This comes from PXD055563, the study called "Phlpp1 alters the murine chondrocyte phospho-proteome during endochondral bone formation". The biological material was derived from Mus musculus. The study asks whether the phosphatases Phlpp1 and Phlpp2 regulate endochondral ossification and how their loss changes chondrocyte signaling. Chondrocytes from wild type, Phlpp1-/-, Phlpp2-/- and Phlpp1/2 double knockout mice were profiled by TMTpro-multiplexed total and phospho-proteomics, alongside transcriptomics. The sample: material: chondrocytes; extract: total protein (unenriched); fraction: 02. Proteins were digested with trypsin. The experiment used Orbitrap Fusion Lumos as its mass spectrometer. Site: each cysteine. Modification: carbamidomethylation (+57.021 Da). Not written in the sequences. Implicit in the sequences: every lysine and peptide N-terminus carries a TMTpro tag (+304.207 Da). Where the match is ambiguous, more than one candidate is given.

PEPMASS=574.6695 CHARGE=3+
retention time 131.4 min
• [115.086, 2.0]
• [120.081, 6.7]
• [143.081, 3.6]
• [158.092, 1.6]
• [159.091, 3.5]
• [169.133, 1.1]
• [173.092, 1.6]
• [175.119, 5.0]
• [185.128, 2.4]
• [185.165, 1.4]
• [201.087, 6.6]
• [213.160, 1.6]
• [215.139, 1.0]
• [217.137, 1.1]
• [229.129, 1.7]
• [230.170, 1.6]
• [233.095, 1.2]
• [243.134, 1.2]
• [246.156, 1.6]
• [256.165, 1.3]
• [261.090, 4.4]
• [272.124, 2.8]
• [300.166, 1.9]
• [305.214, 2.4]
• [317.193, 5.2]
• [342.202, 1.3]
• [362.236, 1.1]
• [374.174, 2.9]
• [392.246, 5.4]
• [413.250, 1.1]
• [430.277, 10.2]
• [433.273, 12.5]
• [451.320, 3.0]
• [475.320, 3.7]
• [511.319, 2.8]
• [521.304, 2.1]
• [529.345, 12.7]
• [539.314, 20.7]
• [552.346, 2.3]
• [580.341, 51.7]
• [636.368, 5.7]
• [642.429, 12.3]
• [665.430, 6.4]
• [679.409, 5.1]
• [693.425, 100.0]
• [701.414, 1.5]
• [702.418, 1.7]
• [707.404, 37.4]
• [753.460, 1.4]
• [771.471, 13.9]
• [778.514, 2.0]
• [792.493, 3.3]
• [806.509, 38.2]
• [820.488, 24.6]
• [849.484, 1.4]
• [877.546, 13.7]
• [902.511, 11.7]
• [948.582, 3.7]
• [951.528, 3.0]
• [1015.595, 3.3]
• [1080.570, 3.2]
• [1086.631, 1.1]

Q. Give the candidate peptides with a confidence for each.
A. SFPALMELVLAAR 99%

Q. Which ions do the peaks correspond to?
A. 120.081 immonium F, 158.092 y1-17, 175.119 y1, 229.129 y2-17, 246.156 y2, 256.165 int(LAA), 300.166 y3-17, 305.214 cleaved tag, 317.193 y3, 342.202 int(ELV), 374.174 int(LME), 392.246 b1, 413.250 y4-17, 430.277 y4, 511.319 a2, 521.304 b2-18, 529.345 y5, 539.314 b2, 636.368 b3, 642.429 y6, 679.409 a4, 707.404 b4, 753.460 y7-18, 771.471 y7, 792.493 a5, 820.488 b5, 902.511 y8, 951.528 b6, 1015.595 y9, 1080.570 b7, 1086.631 y10

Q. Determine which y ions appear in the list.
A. y1, y2, y3, y4, y5, y6, y7, y8, y9 and y10.